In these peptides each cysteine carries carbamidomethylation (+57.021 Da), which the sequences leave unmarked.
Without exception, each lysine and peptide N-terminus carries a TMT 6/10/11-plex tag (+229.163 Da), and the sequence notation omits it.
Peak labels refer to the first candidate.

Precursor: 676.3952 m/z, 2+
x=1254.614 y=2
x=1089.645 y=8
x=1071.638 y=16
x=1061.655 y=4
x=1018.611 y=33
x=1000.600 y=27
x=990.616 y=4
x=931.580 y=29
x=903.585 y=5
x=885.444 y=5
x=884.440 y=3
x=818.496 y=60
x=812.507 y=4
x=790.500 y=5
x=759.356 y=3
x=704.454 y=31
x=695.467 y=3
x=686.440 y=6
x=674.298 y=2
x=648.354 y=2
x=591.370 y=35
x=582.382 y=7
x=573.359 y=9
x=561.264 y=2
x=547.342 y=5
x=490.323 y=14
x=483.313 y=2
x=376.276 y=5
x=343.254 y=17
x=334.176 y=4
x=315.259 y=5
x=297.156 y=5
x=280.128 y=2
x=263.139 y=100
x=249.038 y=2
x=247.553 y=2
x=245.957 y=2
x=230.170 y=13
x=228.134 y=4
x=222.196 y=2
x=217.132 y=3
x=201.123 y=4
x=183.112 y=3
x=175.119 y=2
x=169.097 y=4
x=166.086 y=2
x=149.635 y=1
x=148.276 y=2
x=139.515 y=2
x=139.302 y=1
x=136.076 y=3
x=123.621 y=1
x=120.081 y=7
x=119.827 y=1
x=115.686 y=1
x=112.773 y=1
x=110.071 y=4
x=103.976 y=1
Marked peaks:
166.09 → y1 +F
263.14 → y2 +P
334.18 → y3 +A
343.25 → b1 +I
490.32 → b2 +F
591.37 → b3 +T
704.45 → b4 +L
818.50 → b5 +N
931.58 → b6 +L
1018.61 → b7 +S
1089.65 → b8 +A
573.36 → b3-H2O
686.44 → b4-H2O
1000.60 → b7-H2O
1071.64 → b8-H2O
315.26 → a1
790.50 → a5
903.59 → a6
990.62 → a7
1061.66 → a8
169.10 → internal-AP
183.11 → internal-LS-H2O
201.12 → internal-LS
228.13 → internal-LN
120.08 → imm(F)
230.17 → tag ion
Suggested sequence: IFTLNLSAPF (0.99)
Modifications: only the fixed ones; Monoisotopic mass: 1350.7750 Da; Precursor error: +0.6 ppm; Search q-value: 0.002; Taxon: Felis catus; Observed mass: 1350.776 Da; Cleavage: one end was not made by the enzyme

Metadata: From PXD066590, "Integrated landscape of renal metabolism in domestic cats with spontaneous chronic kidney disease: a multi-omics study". The sample was taken from Felis catus. The peptides result from digestion with trypsin. Measurements were performed with Orbitrap Fusion Lumos as the instrument.